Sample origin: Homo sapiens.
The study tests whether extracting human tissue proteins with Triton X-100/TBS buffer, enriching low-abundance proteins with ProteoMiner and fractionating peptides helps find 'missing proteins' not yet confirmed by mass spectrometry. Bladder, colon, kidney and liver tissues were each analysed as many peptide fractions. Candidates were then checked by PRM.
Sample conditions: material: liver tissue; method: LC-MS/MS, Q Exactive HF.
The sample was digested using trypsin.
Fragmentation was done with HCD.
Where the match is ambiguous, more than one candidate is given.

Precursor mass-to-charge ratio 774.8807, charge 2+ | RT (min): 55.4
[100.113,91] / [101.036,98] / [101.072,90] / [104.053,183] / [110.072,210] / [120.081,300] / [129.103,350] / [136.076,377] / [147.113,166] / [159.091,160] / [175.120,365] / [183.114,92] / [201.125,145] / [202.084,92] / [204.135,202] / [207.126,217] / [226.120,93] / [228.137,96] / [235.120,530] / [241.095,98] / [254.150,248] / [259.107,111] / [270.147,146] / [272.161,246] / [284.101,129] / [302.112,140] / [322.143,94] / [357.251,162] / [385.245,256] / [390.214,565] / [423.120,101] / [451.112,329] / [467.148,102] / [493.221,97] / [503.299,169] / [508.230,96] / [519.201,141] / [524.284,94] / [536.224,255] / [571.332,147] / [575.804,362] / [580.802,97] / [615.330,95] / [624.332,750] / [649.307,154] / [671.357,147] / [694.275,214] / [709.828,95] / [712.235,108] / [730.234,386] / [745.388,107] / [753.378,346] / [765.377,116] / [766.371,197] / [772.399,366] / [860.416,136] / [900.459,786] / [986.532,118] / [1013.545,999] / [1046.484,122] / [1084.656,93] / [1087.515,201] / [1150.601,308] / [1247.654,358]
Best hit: [Carbamyl]-GSNPHLQTFTFTR, very high
PTMs: carbamylation on the N-terminus
Formula: C68H101N21O21
Monoisotopic mass: 1547.7481 Da
Error: -0.8 ppm
Bond coverage: 9 of 12
From protein: Extended synaptotagmin-1 (ESYT1, Q9BSJ8)
Organism: Homo sapiens
Stretches of unproven order: S2-N3, T10-T12
Peak assignments:
101.036,b(1)
101.072,Imm-Q
110.072,Imm-H
120.081,Imm-F
175.120,y(1)
202.084,SN internal
207.126,PH-CO internal
235.120,PH internal
284.101,b(3)-H2O
302.112,b(3)
508.230,a(5)
519.201,b(5)-NH3
524.284,y(4)
536.224,b(5)
575.804,y(9)++
615.330,y(10)-H2O++
624.332,y(10)++
649.307,b(6)
671.357,y(5)
766.371,precursor-NH3++
772.399,y(6)
900.459,y(7)
1013.545,y(8)
1150.601,y(9)
1247.654,y(10)